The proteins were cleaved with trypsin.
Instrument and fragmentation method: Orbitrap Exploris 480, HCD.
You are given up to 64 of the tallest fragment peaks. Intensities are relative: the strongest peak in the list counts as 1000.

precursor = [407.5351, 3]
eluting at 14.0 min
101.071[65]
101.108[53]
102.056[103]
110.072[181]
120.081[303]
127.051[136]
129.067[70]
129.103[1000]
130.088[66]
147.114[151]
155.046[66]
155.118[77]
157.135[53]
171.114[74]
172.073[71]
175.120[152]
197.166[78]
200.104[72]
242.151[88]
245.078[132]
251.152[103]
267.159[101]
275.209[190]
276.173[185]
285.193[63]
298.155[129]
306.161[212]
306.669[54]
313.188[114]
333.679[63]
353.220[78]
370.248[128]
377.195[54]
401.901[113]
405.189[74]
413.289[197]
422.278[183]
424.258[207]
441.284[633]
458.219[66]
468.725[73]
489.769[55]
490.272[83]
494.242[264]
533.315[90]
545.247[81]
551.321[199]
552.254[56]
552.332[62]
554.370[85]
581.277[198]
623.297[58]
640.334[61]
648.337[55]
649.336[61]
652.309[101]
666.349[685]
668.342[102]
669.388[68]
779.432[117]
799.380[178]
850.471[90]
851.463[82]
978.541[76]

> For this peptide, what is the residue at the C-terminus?
R = arginine.

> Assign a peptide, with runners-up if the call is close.
GNLHFASSTMR
Probability correct: 99%
Other possibilities: none in contention

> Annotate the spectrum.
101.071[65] [?]
101.108[53] [?]
102.056[103] [?]
110.072[181] [immonium H]
120.081[303] [immonium F]
127.051[136] [?]
129.067[70] [?]
129.103[1000] [?]
130.088[66] [?]
147.114[151] [?]
155.046[66] [b(2)-NH3]
155.118[77] [?]
157.135[53] [?]
171.114[74] [?]
172.073[71] [b(2)]
175.120[152] [y(1)]
197.166[78] [?]
200.104[72] [?]
242.151[88] [?]
245.078[132] [?]
251.152[103] [?]
267.159[101] [?]
275.209[190] [?]
276.173[185] [?]
285.193[63] [?]
298.155[129] [?]
306.161[212] [y(2)]
306.669[54] [?]
313.188[114] [?]
333.679[63] [?]
353.220[78] [?]
370.248[128] [?]
377.195[54] [?]
401.901[113] [?]
405.189[74] [b(4)-NH3]
413.289[197] [?]
422.278[183] [?]
424.258[207] [?]
441.284[633] [?]
458.219[66] [b(9)²⁺]
468.725[73] [y(8)²⁺]
489.769[55] [?]
490.272[83] [?]
494.242[264] [y(4)]
533.315[90] [?]
545.247[81] [?]
551.321[199] [?]
552.254[56] [b(5)-NH3]
552.332[62] [?]
554.370[85] [?]
581.277[198] [y(5)]
623.297[58] [b(6)-NH3]
640.334[61] [?]
648.337[55] [?]
649.336[61] [?]
652.309[101] [y(6)]
666.349[685] [?]
668.342[102] [?]
669.388[68] [?]
779.432[117] [?]
799.380[178] [y(7)]
850.471[90] [?]
851.463[82] [?]
978.541[76] [?]

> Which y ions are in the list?
y1, y2, y4, y5, y6, y7 and y8.